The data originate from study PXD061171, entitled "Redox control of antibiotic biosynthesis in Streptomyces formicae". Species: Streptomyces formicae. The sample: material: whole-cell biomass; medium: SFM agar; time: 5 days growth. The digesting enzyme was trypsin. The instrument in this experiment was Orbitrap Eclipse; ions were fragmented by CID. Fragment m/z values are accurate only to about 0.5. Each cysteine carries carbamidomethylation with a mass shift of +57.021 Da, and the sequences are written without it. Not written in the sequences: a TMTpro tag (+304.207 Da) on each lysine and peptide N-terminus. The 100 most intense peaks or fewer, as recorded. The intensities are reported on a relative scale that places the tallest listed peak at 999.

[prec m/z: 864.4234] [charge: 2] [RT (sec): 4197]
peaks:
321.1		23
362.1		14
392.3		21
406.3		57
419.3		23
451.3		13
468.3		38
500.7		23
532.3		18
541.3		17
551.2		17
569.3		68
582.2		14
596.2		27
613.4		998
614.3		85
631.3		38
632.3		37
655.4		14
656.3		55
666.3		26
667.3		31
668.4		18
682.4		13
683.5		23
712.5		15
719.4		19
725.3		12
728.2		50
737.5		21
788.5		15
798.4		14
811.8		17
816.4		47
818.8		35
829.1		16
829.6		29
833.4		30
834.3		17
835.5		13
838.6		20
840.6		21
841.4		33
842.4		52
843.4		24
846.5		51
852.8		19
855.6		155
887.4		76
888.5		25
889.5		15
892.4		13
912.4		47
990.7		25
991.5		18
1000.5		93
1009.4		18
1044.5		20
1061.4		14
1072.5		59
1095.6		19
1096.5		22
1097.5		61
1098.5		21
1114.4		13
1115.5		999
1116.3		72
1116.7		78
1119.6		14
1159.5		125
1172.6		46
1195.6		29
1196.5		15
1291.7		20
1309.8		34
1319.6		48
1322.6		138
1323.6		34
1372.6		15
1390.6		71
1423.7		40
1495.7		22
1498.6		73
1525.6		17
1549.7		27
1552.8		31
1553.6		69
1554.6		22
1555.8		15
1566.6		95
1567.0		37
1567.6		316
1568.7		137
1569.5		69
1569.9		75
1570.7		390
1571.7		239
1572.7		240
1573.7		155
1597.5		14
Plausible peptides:
1. TYSCAIDGFAYR 0.99
Mods: only the fixed ones
Formula: C71[13C]7H115N17[15N]2O23S
Monoisotopic mass: 1726.8309 Da
Matched intensity: 52%
Cleavages seen: 11 of 11
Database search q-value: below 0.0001
Protein: Serine protease (KY5_5125, A0A291QFA6)
Neutral mass: 1726.832 Da
Residues the ladder does not order: none
Labelled peaks: 321.1 (y2-NH3) | 406.3 (b1) | 569.3 (b2) | 613.4 (y5) | 614.3 (y5 isotope) | 656.3 (b3) | 728.2 (y6) | 816.4 (b4) | 841.4 (y7) | 855.6 (prec-H2O^2+) | 887.4 (b5) | 888.5 (b5 isotope) | 912.4 (y8) | 1000.5 (b6) | 1072.5 (y9) | 1097.5 (b7-H2O) | 1098.5 (b7-H2O isotope) | 1115.5 (b7) | 1159.5 (y10) | 1172.6 (b8) | 1291.7 (a9) | 1319.6 (b9) | 1322.6 (y11) | 1323.6 (y11 isotope) | 1390.6 (b10) | 1553.6 (b11) | 1554.6 (b11 isotope)